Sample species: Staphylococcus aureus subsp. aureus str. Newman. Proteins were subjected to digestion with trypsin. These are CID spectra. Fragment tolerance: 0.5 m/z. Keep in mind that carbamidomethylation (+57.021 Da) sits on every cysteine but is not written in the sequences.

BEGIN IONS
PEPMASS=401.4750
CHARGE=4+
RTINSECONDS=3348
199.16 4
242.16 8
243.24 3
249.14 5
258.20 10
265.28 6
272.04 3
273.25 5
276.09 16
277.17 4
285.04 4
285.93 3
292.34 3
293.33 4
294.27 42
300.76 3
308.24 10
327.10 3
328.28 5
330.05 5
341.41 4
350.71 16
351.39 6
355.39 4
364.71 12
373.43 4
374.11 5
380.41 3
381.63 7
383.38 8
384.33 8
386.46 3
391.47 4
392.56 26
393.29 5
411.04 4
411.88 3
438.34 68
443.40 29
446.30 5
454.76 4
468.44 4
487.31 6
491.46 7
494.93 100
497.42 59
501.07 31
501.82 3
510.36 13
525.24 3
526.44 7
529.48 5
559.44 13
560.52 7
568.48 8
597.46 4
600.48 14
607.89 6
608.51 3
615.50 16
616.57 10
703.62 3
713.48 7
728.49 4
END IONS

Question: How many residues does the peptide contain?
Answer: The peptide has 13 residues.

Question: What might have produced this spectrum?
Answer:
1. IKEPFIINEKDEK (0.99)

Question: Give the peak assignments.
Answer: 494.93 y8^2+ | 438.34 y7^2+ | 497.42 y12^3+ | 443.40 b11^3+ | 615.50 b5 | 276.09 y2 | 559.44 y9-H2O^2+ | 364.71 b6^2+ | 258.20 y2-H2O | 308.24 b5^2+ | 568.48 y9^2+ | 242.16 b2 | 728.49 b6

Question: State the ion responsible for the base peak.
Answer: The identity of the m/z 494.93 peak is y8^2+: the last 8 residues (IINEKDEK), charge 2+.

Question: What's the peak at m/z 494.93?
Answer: The peak at m/z 494.93 belongs to y8^2+, i.e. the last 8 residues (IINEKDEK), charge 2+.

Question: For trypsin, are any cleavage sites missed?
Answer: missed=2; after K2 and K10.

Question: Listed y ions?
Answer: y2, y7, y8, y9 and y12.